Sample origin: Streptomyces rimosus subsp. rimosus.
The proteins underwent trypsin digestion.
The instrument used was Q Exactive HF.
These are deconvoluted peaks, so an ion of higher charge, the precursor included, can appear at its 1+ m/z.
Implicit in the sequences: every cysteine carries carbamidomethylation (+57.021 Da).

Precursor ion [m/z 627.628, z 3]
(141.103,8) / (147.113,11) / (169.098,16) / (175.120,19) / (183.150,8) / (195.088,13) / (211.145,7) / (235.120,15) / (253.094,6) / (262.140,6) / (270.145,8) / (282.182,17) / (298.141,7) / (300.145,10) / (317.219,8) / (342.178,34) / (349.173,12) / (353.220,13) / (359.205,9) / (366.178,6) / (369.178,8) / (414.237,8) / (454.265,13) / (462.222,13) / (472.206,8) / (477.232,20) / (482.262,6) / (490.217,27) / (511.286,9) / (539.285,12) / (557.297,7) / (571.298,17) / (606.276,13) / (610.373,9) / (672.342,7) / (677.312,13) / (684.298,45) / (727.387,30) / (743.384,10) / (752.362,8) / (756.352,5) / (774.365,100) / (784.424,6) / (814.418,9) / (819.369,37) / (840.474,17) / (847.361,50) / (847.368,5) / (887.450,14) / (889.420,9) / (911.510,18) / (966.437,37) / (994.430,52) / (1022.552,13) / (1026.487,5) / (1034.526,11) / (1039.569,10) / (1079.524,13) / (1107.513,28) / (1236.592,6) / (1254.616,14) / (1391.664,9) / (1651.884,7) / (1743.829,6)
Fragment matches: y(1) +K 147.113, y(2) +D 262.140, y(3) +S 349.173, y(5) +GA 477.232, y(6) +E 606.276, y(7) +A 677.312, y(8) +P 774.365, y(9) +L 887.450, y(10) +F 1034.526, y(13) +HGY 1391.664, y(17) 1743.829, b(2) +HG 195.088, b(5) +GTH 490.217, b(7) +HG 684.298, b(8) +Y 847.361, b(9) +F 994.430, b(10) +L 1107.513, y(8)-H2O 756.352, y(12)-H2O 1236.592, b(5)-H2O 472.206, a(5) 462.222, a(8) 819.369, a(9) 966.437, a(10) 1079.524, int. PA-CO 141.103, int. PA 169.098, int. LP-CO 183.150, int. LP 211.145, int. LPA 282.182, int. PAE 298.141
Plausible peptides:
- HGGTHHGYFLPAEGASDK | 0.99
Modifications: none; Molecular formula: C83H117N25O26; Calculated monoisotopic mass: 1879.8602 Da; Protein match: NIPSNAP domain-containing protein (SRIMR7_01410, A0ABY3YSB0); Residues: 24-41; Organism: Streptomyces rimosus